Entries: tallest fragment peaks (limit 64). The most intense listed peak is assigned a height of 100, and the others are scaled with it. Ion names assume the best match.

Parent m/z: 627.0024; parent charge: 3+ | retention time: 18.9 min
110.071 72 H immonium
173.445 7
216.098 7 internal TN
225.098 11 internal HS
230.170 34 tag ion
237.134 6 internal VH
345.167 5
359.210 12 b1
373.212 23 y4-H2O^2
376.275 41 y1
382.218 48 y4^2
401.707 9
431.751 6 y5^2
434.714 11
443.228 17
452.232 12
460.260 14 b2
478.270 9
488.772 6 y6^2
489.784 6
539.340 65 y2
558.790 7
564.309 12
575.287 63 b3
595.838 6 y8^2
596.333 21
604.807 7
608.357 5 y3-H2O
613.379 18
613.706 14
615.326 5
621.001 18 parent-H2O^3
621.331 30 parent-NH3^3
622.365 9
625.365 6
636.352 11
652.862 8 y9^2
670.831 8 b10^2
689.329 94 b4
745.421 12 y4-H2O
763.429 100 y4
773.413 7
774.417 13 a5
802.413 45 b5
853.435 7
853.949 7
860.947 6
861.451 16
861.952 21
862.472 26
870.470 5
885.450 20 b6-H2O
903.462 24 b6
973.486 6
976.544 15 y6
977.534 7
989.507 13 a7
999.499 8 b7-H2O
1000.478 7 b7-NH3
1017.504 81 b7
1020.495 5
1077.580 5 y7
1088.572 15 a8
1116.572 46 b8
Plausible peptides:
  [+229.1629]-ETN[+0.9840]NLTNVHSYK[+229.1629] (0.98)
PTMs: a TMT 6/10/11-plex tag on the N-terminus, deamidation on N3 and a TMT 6/10/11-plex tag on K12; Monoisotopic mass: 1877.9889 Da; Bond coverage: 10 of 11; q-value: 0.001; Measured neutral mass: 1877.985 Da

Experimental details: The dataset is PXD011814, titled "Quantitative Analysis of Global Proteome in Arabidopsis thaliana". Source species: Arabidopsis thaliana. Enzyme used for proteolysis: trypsin. Instrument: Q Exactive; fragmentation: HCD.